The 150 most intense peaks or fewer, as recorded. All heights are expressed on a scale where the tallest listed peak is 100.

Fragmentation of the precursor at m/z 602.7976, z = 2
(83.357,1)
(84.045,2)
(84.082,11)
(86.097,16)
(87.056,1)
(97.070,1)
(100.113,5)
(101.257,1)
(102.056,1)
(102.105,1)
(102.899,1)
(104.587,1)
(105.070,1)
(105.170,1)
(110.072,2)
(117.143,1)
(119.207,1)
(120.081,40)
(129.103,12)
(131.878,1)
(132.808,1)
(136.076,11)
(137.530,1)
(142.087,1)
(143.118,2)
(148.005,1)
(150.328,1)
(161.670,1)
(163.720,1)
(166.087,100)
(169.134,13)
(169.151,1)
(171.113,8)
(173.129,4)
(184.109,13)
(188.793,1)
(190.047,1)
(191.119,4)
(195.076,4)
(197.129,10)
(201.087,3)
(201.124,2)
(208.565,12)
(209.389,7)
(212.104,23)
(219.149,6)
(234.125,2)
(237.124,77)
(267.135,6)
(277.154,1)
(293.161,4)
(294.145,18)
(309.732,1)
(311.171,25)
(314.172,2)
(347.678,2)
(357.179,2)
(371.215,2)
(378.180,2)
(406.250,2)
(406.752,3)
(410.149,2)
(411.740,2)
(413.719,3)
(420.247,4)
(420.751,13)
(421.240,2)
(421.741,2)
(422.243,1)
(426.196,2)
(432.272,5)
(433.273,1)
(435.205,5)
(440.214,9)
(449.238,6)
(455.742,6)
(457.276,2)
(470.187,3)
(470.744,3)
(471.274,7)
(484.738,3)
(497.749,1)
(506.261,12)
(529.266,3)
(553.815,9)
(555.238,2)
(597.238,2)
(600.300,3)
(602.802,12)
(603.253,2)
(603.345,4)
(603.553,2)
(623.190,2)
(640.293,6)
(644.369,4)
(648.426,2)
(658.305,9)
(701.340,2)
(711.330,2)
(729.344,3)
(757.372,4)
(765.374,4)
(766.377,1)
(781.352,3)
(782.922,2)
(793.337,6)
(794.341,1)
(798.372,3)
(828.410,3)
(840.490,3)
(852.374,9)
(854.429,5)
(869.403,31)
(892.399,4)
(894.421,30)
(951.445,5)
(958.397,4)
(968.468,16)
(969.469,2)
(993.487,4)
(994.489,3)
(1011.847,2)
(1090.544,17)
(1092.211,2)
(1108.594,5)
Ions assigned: {"166.087": "y1 +F", "237.124": "y2 +A", "765.374": "y7", "894.421": "y8 +E", "993.487": "y9 +V", "1090.544": "y10 +P", "212.104": "b2 +NP", "311.171": "b3 +V", "440.214": "b4 +E", "555.238": "b5 +D", "798.372": "b7 +KD", "869.403": "b8 +A", "435.205": "b8++", "968.468": "b9 +V", "484.738": "b9++", "195.076": "b2-NH3", "293.161": "b3-H2O", "294.145": "b3-NH3", "852.374": "b8-NH3", "426.196": "b8-H2O++", "951.445": "b9-NH3", "87.056": "a1", "184.109": "a2", "143.118": "AV-CO internal", "169.134": "PV-CO internal", "171.113": "AV internal", "197.129": "PV internal", "357.179": "DAVA internal", "84.045": "imm. E-H2O", "84.082": "imm. K-NH3", "102.056": "imm. E", "120.081": "imm. F", "766.377": "y7 iso1", "969.469": "b9 iso1", "994.489": "y9 iso1"}
Candidates:
1. NPVEDKDAVAF	firm, 99%
PTMs: none | Theoretical neutral mass: 1203.5772 Da | Cleavages seen: 9 of 10 | Observed mass: 1203.581 Da | Order taken from the database: K6-D7

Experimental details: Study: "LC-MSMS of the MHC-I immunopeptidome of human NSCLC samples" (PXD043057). Sample species: Homo sapiens. Sample conditions: material: lung tumor tissue; clinical group: non-small cell lung carcinoma; extract: MHC class I immunoprecipitation (W6/32), eluted peptides. No protease was used to prepare these peptides. Recorded on orbitrap.